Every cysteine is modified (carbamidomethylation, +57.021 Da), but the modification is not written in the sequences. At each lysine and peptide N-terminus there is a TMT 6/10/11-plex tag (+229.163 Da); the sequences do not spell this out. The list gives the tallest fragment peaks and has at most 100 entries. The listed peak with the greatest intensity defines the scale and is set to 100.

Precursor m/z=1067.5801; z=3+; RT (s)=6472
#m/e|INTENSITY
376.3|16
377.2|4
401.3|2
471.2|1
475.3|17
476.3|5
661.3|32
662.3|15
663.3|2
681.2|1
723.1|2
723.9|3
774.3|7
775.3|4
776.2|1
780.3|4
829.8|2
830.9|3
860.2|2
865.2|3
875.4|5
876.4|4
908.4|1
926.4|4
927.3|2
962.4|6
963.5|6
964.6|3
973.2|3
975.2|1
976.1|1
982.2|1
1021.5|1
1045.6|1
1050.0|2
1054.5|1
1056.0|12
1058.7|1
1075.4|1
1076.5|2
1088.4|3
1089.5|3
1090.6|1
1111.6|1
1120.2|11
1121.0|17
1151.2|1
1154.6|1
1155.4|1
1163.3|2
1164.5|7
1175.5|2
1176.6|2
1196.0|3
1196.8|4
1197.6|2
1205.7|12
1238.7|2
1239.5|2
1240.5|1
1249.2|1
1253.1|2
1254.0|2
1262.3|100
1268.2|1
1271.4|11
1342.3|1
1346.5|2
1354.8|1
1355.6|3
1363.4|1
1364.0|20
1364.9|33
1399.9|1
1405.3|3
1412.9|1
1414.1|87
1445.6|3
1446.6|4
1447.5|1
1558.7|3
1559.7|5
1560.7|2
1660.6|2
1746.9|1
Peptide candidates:
1. QINQFDLSGNVITSSEYLSTLWVK (confidence 0.99)
Chemical formula: C140[13C]8H232N32[15N]2O44 | Monoisotopic mass: 3199.7171 Da | Precursor error: +0.4 ppm | Bond coverage: 10 of 23 | Source protein: BOS complex subunit NOMO1 (Nomo1, Q6GQT9) | Residues: 1045-1068 | Observed mass: 3199.718 Da | Order taken from the database: Q1-L7, S8-N10, T13-L18
Assigned peaks:
y1 376.3
y1 M+1 377.2
y2 475.3
y2 M+1 476.3
y3 661.3
y3 M+1 662.3
y4 774.3
y4 M+1 775.3
y5 875.4
y6 962.4
b7 1088.4
b18 2+ 1120.2
b10 1346.5
b22 2+ 1364.0
b11 1445.6
b12 1558.7

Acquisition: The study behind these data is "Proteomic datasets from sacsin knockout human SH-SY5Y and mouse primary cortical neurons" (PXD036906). The material is from Mus musculus. The sample was digested using trypsin. The fragmentation method was CID. Fragment m/z values are accurate only to about 0.5.